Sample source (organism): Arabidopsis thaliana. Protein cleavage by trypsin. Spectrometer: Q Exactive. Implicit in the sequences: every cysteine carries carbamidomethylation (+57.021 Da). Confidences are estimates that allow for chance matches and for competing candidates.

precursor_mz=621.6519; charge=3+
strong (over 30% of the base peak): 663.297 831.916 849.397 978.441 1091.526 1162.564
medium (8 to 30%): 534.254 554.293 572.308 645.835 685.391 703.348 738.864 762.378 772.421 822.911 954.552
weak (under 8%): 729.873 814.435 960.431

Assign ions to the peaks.
m/z 534.25: y(4)
m/z 645.84: y(11)(2+)
m/z 663.30: y(5)
m/z 703.35: y(12)(2+)
m/z 729.87: b(14)(2+)
m/z 738.86: y(13)(2+)
m/z 772.42: b(8)
m/z 822.91: y(15)-H2O(2+)
m/z 831.92: y(15)(2+)
m/z 849.40: y(7)
m/z 960.43: y(8)-H2O
m/z 978.44: y(8)
m/z 1091.53: y(9)
m/z 1162.56: y(10)

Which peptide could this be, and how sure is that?
1) TVSVADKAIESVEETER: 0.99

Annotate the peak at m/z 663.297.
Ion: y(5). m/z: 663.297. Corresponds to the last 5 residues (EETER), charge 1+.

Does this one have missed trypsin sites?
Count: 1. Location: after K7.

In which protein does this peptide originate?
Probable plastid-lipid-associated protein 1, chloroplastic (PAP1, O81439), residues 77 to 93; the same sequence is also encoded elsewhere (other genes: 1).

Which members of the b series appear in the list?
b8 and b14.